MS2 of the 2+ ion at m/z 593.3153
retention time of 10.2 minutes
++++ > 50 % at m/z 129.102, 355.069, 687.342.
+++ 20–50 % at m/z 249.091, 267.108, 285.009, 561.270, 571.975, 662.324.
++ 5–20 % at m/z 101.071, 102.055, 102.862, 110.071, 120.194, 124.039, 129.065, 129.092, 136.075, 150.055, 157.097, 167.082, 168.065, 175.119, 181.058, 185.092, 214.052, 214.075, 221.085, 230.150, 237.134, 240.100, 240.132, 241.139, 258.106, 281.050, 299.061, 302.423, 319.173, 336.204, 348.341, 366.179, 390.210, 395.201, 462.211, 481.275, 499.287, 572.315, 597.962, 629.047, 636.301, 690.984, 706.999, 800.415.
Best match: EQKIPEATNR, probability 99%
PTMs: none
Calculated monoisotopic mass: 1184.6149 Da
Matched intensity: 18%
Organism: Homo sapiens
Observed mass: 1184.616 Da
Interpreted peaks: 175.12 = y1 +R; 390.21 = y3 +TN; 687.34 = y6 +PEA; 258.11 = b2 +EQ; 499.29 = b4 +KI; 240.10 = b2-H2O; 481.28 = b4-H2O; 102.06 = a1; 101.07 = imm(Q)

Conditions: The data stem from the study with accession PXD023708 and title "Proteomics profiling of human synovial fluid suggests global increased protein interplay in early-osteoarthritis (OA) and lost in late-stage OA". The biological material was derived from Homo sapiens. The study profiles the synovial fluid proteome of patients with late-stage knee osteoarthritis (arthroplasty), early knee osteoarthritis (arthroscopy for degenerative meniscal tear) and deceased controls without knee osteoarthritis. It examines differential expression and protein co-expression across the groups. Samples were measured mainly by data-independent acquisition, with some data-dependent runs. Recorded for this sample: material: synovial fluid; clinical group: knee osteoarthritis. The peptides result from digestion with trypsin. Setup: Q Exactive HF-X, HCD.